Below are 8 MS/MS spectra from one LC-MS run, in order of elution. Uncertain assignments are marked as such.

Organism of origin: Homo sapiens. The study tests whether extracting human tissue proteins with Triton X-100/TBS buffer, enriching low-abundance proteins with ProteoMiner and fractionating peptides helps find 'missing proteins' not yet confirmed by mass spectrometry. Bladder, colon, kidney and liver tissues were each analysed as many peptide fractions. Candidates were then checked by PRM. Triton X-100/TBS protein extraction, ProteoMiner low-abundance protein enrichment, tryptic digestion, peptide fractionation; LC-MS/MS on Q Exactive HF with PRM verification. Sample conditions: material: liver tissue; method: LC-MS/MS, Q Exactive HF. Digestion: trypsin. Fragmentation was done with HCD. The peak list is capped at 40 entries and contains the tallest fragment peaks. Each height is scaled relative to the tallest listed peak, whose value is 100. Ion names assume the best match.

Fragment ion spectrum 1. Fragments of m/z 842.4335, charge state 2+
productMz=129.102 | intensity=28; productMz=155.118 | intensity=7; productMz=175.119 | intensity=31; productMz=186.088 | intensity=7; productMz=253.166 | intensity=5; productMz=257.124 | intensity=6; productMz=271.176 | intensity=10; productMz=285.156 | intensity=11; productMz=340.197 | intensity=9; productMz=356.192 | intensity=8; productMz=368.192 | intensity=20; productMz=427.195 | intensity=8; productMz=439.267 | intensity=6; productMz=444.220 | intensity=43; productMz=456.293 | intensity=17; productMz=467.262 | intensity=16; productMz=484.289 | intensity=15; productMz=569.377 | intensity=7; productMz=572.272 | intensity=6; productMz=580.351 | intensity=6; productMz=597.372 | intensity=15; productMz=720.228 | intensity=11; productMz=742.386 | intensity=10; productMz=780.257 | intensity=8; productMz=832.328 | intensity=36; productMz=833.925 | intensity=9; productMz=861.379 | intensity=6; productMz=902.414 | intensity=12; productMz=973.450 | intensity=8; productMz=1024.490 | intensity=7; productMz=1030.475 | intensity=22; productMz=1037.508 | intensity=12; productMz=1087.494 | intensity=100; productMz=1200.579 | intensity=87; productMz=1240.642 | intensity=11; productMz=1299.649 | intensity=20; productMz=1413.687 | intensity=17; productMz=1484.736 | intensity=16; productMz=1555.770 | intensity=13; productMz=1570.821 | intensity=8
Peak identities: y(1)+ (175.119); y(4)+ (444.220); y(5)+ (572.272); y(7)+ (742.386); y(8)+ (902.414); y(9)+ (973.450); y(10)+ (1030.475); y(11)+ (1087.494); y(12)+ (1200.579); y(13)+ (1299.649); y(14)+ (1413.687); y(15)+ (1484.736); y(16)+ (1555.770); b(3)+ (271.176); b(5)+ (484.289); b(6)+ (597.372); b(13)+ (1240.642); y(4)-NH3+ (427.195); b(3)-H2O+ (253.166); b(4)-NH3+ (368.192); b(5)-NH3+ (467.262); b(6)-NH3+ (580.351); a(5)+ (456.293); a(6)+ (569.377); p-NH3++ (833.925); internal AN (186.088); internal AAN (257.124); internal ANV (285.156); internal AANV (356.192)
Sequences that fit:
1. KAANVLGGAC[Carbamidomethyl]GLQPGDR | 99%
Formula: C69H118N24O23S
Order not shown by the fragments: G11-L12, P14-D16

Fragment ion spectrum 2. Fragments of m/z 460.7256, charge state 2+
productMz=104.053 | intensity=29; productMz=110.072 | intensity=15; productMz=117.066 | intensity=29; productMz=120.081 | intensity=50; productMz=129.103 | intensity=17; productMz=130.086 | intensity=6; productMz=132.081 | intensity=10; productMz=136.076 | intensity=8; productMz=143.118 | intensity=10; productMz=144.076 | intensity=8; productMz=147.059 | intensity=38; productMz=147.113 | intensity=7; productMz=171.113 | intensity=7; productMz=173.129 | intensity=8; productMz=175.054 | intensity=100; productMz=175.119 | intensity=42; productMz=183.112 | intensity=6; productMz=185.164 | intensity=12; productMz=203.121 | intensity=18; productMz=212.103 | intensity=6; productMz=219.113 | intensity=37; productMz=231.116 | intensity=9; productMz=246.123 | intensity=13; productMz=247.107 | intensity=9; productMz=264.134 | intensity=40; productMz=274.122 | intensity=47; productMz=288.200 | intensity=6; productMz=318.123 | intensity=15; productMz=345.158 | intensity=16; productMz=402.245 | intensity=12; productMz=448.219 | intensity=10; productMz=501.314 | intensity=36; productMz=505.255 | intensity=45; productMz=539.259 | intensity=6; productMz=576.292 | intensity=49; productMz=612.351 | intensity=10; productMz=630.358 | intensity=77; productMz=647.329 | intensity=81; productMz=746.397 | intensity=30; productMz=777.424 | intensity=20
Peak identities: y(1)+ (175.119); y(4)+ (505.255); y(5)+ (576.292); y(6)+ (647.329); y(7)+ (746.397); b(1)+ (175.054); b(2)+ (274.122); b(3)+ (345.158); y(2)-NH3+ (318.123); a(1)+ (147.059); internal VA-CO (143.118); internal VA (171.113); imm M (104.053)
Sequences that fit:
1. [Carbamyl]-MVAAGIC[Carbamidomethyl]R | 99%
Formula: C36H65N13O11S2
Order not shown by the fragments: G5-C7

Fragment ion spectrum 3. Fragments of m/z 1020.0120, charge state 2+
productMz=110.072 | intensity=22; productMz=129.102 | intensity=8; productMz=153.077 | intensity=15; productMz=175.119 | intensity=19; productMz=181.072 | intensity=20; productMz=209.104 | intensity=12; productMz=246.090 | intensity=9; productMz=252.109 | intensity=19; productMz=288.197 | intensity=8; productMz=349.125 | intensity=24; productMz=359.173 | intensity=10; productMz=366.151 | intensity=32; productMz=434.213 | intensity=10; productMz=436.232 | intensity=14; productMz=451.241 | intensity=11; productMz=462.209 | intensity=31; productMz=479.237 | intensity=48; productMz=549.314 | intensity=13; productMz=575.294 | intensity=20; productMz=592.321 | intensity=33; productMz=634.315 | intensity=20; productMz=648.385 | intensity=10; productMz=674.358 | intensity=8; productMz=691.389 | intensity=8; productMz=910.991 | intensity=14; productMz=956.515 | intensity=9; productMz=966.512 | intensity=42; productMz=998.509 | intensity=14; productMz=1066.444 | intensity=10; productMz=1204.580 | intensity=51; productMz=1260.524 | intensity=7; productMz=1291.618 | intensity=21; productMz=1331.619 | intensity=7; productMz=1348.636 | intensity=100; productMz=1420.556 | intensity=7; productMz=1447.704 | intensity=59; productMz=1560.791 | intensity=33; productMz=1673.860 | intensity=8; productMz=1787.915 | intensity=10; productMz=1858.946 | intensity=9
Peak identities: y(1)+ (175.119); y(5)+ (634.315); y(11)+ (1204.580); y(12)+ (1291.618); y(13)+ (1348.636); y(14)+ (1447.704); y(15)+ (1560.791); y(16)+ (1673.860); y(17)+ (1787.915); y(18)+ (1858.946); b(1)+ (181.072); b(2)+ (252.109); b(3)+ (366.151); b(4)+ (479.237); b(5)+ (592.321); b(6)+ (691.389); y(13)-NH3+ (1331.619); b(3)-NH3+ (349.125); b(4)-NH3+ (462.209); b(5)-NH3+ (575.294); b(6)-NH3+ (674.358); a(1)+ (153.077); a(4)+ (451.241); imm H (110.072)
Sequences that fit:
1. [Carbamyl]-HANLLVGSPSALSDQTTER | 99%
Formula: C84H139N27O32
Order not shown by the fragments: P9-D14, Q15-E18

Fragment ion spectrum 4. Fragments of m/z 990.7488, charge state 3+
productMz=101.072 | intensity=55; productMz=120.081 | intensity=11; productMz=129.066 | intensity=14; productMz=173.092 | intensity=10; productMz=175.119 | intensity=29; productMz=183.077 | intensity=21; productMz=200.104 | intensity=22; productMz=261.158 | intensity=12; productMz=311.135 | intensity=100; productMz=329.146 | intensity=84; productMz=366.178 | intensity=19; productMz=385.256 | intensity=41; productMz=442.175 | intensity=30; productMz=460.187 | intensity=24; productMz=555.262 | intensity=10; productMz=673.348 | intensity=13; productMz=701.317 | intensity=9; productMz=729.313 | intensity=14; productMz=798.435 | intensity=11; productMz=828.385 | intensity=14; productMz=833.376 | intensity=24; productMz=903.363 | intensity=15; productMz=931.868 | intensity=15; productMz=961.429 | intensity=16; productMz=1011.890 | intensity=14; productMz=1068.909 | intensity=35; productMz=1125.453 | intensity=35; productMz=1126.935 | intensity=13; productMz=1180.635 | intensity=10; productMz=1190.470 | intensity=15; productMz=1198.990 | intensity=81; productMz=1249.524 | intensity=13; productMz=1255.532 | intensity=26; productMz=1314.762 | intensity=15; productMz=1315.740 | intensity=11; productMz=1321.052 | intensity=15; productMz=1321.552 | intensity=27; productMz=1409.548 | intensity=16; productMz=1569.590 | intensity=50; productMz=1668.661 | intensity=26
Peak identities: y(1)+ (175.119); y(3)+ (385.256); y(5)+ (673.348); y(6)+ (833.376); y(7)+ (961.429); y(9)+ (1249.524); y(10)+ (1409.548); y(11)+ (1569.590); y(12)+ (1668.661); y(13)++ (903.363); y(14)++ (931.868); y(15)++ (1011.890); y(16)++ (1068.909); y(17)++ (1125.453); y(18)++ (1198.990); y(19)++ (1255.532); y(20)++ (1321.052); b(3)+ (329.146); b(4)+ (460.187); y(18)-NH3++ (1190.470); b(2)-H2O+ (183.077); b(3)-H2O+ (311.135); b(4)-H2O+ (442.175); b(5)-H2O+ (555.262); a(2)+ (173.092); internal AQ (200.104); imm Q (101.072); imm F (120.081); y(20)++ 13C (1321.552)
Sequences that fit:
1. EAQMIFLNC[Carbamidomethyl]GHVC[Carbamidomethyl]C[Carbamidomethyl]C[Carbamidomethyl]QQC[Carbamidomethyl]C[Carbamidomethyl]QPLR isolated at M+1 | 90%
Formula: C118H189N39O37S7
Order not shown by the fragments: E1-Q3, C15-Q16, C19-Q20, P21-L22

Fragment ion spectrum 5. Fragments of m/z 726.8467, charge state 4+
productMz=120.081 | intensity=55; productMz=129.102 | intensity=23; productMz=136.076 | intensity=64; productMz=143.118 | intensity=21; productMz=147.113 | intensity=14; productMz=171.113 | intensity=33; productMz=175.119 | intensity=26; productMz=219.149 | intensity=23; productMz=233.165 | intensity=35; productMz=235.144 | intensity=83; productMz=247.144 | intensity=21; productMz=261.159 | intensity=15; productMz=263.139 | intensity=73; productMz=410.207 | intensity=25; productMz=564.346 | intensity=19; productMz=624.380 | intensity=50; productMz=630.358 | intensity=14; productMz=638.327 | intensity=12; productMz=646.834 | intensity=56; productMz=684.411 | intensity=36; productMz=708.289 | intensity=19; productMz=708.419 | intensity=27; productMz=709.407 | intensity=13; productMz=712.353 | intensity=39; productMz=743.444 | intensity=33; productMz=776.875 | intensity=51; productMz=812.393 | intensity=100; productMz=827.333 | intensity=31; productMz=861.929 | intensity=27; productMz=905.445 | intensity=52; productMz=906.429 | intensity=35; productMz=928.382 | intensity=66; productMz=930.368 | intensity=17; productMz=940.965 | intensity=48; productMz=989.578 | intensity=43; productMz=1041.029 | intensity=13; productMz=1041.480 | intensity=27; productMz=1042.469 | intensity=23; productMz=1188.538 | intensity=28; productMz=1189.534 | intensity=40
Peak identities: y(1)+ (175.119); y(10)++ (646.834); y(11)++ (712.353); y(12)++ (776.875); y(13)++ (812.393); y(14)++ (861.929); y(15)++ (905.445); y(16)++ (940.965); y(18)++ (1041.029); b(2)+ (171.113); a(2)+ (143.118); imm Y (136.076)
Sequences that fit:
1. VALSEC[Carbamidomethyl]YTVASVAEMPQNYRPHPQR isolated at M+1 | 90%
Formula: C125H195N37O39S2
Order not shown by the fragments: V1-A2, L3-Y7, T8-V9, P16-Q24
Another precursor seems to contribute: YVFITGC[Carbamidomethyl]DSGFGK, 2+, precursor 725.84. Ions: y(1)+ (147.113); b(2)+ (263.139); b(3)+ (410.207); y(8)+ (827.333); y(9)+ (928.382); y(11)+ (1188.538)

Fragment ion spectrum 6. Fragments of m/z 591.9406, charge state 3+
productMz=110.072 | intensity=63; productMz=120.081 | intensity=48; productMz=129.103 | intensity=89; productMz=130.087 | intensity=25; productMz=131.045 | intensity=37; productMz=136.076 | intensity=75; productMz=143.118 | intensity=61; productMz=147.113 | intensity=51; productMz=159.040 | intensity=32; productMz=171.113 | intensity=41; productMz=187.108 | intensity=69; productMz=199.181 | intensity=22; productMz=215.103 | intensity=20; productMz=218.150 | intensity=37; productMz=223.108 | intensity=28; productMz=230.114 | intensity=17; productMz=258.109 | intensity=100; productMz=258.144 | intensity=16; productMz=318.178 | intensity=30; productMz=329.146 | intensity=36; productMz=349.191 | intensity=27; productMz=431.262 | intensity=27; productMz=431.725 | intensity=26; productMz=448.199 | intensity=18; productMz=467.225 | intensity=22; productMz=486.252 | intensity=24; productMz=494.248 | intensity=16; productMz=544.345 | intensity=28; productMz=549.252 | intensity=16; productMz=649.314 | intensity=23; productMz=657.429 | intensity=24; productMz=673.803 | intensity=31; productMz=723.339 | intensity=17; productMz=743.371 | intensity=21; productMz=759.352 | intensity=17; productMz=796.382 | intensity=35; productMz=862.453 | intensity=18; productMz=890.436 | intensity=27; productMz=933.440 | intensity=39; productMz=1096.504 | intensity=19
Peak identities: y(1)+ (147.113); y(2)+ (218.150); y(3)+ (349.191); y(4)+ (486.252); y(5)+ (649.314); y(6)+ (796.382); y(7)+ (933.440); y(7)++ (467.225); y(8)+ (1096.504); y(10)++ (673.803); y(11)++ (723.339); b(1)+ (159.040); b(2)+ (258.109); b(3)+ (329.146); y(1)-H2O+ (129.103); y(1)-NH3+ (130.087); a(1)+ (131.045); a(2)+ (230.114); internal VA-CO (143.118); internal VA (171.113); internal VS (187.108); internal AVS (258.144); internal YHF (448.199); imm H (110.072); imm F (120.081); imm Y (136.076)
Sequences that fit:
1. [Carbamyl]-DVAVSYYHFYHMAK | 99%
Formula: C83H112N20O22S
Order not shown by the fragments: S5-Y6

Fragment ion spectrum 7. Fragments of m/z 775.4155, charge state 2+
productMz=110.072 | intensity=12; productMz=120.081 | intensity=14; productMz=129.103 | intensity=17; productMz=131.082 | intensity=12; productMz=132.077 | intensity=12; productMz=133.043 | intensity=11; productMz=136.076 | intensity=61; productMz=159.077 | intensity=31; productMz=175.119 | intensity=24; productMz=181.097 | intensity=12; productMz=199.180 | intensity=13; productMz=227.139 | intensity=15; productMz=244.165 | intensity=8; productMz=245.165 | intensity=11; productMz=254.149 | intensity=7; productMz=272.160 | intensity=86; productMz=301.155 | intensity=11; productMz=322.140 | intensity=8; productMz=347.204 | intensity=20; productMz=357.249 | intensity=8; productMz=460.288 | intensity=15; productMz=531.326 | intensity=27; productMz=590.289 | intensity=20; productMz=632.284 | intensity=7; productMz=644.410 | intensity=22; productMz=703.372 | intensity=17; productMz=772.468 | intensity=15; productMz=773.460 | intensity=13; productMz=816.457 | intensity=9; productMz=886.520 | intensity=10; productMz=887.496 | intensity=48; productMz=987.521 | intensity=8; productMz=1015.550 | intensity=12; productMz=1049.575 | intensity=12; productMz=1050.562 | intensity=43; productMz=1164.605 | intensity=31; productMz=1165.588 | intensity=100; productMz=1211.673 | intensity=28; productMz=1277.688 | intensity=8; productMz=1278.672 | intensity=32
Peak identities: y(1)+ (175.119); y(3)+ (347.204); y(4)+ (460.288); y(5)+ (531.326); y(6)+ (644.410); y(7)+ (772.468); y(8)+ (887.496); y(9)+ (1050.562); y(10)+ (1165.588); y(11)+ (1278.672); b(2)+ (159.077); b(3)+ (272.160); b(3)-H2O+ (254.149); a(2)+ (131.082); a(3)+ (244.165); imm Y (136.076)
Sequences that fit:
1. TGLIDYN[Deamidated]QLALTAR | 80%
2. TGLIDYNQ[Deamidated]LALTAR | 15%
Localization is not certain.

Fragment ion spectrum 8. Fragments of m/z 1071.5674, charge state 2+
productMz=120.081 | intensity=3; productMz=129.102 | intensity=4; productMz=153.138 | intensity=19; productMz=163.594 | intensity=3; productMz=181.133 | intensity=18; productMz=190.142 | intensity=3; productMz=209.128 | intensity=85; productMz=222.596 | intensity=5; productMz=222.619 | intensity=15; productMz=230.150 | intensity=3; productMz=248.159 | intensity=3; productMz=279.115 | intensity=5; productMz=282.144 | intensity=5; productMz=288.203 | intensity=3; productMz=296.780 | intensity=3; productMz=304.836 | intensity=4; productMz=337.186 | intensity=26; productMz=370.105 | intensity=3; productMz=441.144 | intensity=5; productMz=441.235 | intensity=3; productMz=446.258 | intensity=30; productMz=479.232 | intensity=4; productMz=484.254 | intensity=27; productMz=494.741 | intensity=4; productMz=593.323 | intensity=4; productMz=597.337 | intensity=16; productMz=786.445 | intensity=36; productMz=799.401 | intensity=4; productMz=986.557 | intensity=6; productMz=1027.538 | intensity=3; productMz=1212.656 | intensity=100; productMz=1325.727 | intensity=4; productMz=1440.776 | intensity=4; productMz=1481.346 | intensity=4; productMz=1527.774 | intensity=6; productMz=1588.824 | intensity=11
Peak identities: y(7)+ (786.445); y(9)+ (986.557); y(11)+ (1212.656); y(12)+ (1325.727); y(13)+ (1440.776); y(14)+ (1527.774); b(9)+ (1027.538); b(2)-H2O+ (209.128); b(3)-H2O+ (337.186); b(4)-H2O+ (484.254); b(5)-H2O+ (597.337); b(7)-H2O+ (799.401); internal IPET (441.235); imm F (120.081)
Sequences that fit:
1. [Acetyl]-IAQFLSDIPETVPLSTVNR | 90%
Formula: C96H156N24O31
Order not shown by the fragments: I1-L5, T11-V12, P13-R19